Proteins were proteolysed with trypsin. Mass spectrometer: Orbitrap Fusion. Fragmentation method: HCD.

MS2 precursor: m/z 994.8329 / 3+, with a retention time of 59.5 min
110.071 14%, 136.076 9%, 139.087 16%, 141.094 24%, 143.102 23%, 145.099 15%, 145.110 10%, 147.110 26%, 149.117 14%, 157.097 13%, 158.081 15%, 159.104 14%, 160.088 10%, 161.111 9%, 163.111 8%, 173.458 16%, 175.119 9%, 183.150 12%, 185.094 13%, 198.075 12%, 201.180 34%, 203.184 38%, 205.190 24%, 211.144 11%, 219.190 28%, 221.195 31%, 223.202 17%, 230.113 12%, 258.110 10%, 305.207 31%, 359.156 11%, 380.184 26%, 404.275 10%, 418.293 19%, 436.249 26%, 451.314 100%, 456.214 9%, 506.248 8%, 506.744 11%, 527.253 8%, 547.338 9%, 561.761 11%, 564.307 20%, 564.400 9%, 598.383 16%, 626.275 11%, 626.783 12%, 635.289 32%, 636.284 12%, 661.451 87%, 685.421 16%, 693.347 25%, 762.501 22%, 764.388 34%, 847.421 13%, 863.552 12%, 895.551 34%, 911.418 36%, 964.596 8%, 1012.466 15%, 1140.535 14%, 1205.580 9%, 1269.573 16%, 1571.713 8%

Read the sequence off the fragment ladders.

For precursor m/z 994.8329 and charge 3+: neutral mass 2981.477 Da.

y ions: C-terminus first, starting mass water plus a proton (19.018):
y1 451.314: +432.296 = K(+304.21)
y2 564.400: +113.086 = L/I
y3 661.451: +97.051 = P
y4 762.501: +101.050 = T
y5 863.552: +101.051 = T
y6 964.596: +101.044 = T
From the last y ion to the whole peptide (MH+): 2017.89 = an open gap

Take a proton (1.007) as the start and read the b series from the N-terminus:
b1 436.249: +435.242 = M with the terminal +304.21
b2 564.307: +128.058 = Q
b3 693.347: +129.040 = E
b4 764.388: +71.041 = A
b5 911.418: +147.030 = M(+15.99)
b6 1012.466: +101.048 = T
b7 1140.535: +128.069 = Q
b8 1269.573: +129.038 = E

b 1269.573 plus y 964.596 differs from the neutral mass plus two protons by 749.32 = an open gap

Result: (+304.21)-MQEAM(+15.99)TQE{749.32}TTTPLK(+304.21), incomplete where a mass is shown. Read L as L or I.

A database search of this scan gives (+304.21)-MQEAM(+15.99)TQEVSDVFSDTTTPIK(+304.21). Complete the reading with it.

VSDVFSD accounts for the 749.32 gap (calc. 749.323).
Whole peptide: calculated 2981.482 Da, measured 2981.477.

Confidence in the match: 0.99
Assignments: 359.156 = internal-TQE; 436.249 = b1; 451.314 = y1; 564.307 = b2; 564.400 = y2; 661.451 = y3; 693.347 = b3; 762.501 = y4; 764.388 = b4; 847.421 = b5-64; 863.552 = y5; 911.418 = b5; 964.596 = y6; 1012.466 = b6; 1140.535 = b7; 1269.573 = b8